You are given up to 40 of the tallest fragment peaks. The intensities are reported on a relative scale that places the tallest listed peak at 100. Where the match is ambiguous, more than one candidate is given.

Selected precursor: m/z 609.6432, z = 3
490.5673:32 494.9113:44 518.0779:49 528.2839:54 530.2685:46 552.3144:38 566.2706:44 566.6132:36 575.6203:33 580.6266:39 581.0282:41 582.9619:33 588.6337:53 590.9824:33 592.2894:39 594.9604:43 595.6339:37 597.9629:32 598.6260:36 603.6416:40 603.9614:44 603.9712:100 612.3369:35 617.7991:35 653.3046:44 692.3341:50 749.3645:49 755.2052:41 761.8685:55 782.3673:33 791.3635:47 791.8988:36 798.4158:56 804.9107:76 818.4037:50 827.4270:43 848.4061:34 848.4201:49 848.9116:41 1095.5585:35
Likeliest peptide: SSGVIQRHTEKENDNL
Conf.: 90%
Modifications: none
Molecular formula: C74H123N25O29
Theoretical neutral mass: 1825.8919 Da
Precursor mass error: +8.7 ppm
Bonds covered: 6 of 15
Protein match: Scavenger receptor cysteine-rich type 1 protein M130 (Cd163, Q2VLH6)
Neutral mass: 1825.908 Da
Annotated peaks:
580.6266,y15+++
603.6416,precursor-H2O+++
603.9614,precursor-NH3+++
612.3369,b11++
692.3341,y11++
782.3673,b14-H2O++
798.4158,y13++
818.4037,y14-NH3++
848.4061,b15++
848.9116,b15++ iso1
1095.5585,b10+

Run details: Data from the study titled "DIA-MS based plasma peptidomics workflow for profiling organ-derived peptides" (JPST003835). Sample from Mus musculus. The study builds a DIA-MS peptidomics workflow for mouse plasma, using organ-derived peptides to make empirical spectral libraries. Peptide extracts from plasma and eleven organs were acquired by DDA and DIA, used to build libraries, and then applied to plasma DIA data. Conditions of this sample: material: liver; extract: endogenous peptide extract. These are peptides measured without any protease digest. Source instrument: timsTOF HT.